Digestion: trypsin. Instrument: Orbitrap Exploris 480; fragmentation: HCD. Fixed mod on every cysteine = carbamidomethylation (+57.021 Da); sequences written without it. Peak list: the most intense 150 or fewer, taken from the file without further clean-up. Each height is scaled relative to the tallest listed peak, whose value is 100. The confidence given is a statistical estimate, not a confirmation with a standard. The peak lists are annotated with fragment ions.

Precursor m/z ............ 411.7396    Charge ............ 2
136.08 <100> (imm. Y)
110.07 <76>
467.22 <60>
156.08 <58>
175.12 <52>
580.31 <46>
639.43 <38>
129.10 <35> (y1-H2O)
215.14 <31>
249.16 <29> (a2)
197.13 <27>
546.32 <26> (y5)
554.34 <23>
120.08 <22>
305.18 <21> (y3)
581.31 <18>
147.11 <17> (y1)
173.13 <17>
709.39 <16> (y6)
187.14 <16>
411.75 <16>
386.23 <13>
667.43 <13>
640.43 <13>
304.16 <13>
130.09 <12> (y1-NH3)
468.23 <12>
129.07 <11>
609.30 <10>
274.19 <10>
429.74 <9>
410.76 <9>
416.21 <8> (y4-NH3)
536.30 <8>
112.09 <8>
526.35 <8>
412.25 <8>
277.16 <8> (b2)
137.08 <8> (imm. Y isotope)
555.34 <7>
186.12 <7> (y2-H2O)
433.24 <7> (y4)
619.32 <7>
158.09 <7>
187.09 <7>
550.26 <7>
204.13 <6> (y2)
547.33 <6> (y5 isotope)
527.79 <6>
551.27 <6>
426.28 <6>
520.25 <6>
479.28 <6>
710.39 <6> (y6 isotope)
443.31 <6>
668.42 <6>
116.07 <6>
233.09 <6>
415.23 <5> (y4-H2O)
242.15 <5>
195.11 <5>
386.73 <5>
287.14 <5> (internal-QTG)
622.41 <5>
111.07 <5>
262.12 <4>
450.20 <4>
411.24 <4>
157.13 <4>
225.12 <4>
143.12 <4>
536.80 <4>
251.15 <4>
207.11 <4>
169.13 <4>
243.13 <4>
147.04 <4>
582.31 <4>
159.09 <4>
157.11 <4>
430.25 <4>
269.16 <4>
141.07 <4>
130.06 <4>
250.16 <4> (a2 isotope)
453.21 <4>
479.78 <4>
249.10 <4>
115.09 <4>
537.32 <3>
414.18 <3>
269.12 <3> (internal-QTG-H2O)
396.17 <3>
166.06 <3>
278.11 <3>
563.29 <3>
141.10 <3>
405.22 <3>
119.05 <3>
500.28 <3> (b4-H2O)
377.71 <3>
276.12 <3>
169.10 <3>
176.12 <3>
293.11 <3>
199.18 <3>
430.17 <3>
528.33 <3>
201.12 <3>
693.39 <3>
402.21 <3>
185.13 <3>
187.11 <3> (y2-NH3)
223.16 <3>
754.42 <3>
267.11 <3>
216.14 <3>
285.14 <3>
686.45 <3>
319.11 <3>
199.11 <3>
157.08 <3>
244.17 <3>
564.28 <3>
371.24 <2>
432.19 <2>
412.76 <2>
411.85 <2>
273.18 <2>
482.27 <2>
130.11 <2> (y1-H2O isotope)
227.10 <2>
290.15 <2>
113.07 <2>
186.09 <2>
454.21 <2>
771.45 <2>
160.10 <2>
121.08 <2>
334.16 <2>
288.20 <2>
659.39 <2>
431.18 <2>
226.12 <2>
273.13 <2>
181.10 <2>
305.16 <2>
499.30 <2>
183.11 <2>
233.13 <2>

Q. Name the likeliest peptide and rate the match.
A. LYIQTGK (99%)